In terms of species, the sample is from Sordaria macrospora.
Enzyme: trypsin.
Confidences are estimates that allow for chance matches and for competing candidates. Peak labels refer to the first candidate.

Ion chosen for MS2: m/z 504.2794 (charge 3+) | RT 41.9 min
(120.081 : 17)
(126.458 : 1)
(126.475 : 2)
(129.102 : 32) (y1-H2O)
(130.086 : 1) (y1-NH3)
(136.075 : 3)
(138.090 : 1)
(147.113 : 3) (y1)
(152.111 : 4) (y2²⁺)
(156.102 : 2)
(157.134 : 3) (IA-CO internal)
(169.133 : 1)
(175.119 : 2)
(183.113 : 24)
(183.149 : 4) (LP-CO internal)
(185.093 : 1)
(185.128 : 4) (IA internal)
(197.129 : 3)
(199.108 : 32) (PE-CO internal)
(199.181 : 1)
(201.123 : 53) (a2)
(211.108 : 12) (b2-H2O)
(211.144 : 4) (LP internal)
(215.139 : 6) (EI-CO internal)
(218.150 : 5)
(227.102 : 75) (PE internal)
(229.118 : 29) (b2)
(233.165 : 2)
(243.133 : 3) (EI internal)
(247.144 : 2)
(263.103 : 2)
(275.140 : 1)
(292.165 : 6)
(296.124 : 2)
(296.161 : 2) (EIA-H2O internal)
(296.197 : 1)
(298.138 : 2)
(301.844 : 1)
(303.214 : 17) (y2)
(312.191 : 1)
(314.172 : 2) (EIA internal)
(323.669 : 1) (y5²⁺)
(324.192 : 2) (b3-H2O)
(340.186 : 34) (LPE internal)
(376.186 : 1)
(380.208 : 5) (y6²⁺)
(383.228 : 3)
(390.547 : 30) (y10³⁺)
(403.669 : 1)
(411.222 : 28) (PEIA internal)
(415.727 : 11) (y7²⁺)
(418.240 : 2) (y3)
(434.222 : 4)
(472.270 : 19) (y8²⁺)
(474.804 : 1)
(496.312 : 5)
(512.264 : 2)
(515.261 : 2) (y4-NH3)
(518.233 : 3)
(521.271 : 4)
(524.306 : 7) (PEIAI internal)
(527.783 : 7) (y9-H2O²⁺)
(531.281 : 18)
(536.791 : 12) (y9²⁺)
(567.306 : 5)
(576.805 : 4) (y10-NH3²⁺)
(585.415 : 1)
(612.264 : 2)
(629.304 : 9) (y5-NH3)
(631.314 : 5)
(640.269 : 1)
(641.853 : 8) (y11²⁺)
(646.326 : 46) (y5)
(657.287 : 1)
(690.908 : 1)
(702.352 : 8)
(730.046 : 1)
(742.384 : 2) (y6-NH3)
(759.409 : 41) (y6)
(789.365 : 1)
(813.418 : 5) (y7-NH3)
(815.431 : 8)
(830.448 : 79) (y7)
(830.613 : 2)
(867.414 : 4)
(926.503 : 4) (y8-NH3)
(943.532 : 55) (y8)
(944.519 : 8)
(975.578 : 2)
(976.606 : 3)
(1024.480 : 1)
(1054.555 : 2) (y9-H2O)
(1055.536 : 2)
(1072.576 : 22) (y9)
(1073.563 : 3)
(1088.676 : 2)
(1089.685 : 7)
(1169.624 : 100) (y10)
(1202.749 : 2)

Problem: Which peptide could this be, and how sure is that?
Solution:
#1 EVLPEIAINNDRK 0.99